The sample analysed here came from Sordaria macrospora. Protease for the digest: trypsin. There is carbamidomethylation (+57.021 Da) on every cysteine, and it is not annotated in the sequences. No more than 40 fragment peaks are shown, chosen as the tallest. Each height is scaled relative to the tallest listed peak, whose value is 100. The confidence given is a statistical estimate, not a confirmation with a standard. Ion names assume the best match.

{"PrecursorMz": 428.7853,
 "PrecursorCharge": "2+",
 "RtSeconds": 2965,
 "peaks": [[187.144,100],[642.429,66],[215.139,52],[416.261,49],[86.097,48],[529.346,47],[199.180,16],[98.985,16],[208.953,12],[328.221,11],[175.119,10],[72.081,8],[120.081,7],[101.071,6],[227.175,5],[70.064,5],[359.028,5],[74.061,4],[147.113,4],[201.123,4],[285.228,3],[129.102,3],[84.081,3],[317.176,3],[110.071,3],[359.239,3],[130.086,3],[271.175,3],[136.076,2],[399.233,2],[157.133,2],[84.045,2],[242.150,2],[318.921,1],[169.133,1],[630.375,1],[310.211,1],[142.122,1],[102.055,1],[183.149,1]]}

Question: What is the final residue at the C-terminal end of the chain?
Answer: Arginine, symbol R.

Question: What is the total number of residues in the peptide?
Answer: Its length is 8 residues.

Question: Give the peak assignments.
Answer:
187.144	a2
642.429	y6
215.139	b2
416.261	y4
86.097	L/I immonium
529.346	y5
199.180	int. LL-CO
328.221	b3
175.119	y1
227.175	int. LL
74.061	a1
359.239	y3
271.175	y2-NH3
399.233	y4-NH3
242.150	int. IGA
310.211	b3-H2O

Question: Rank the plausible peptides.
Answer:
1. TLLIGAIR, 99%

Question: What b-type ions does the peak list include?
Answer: b2 and b3.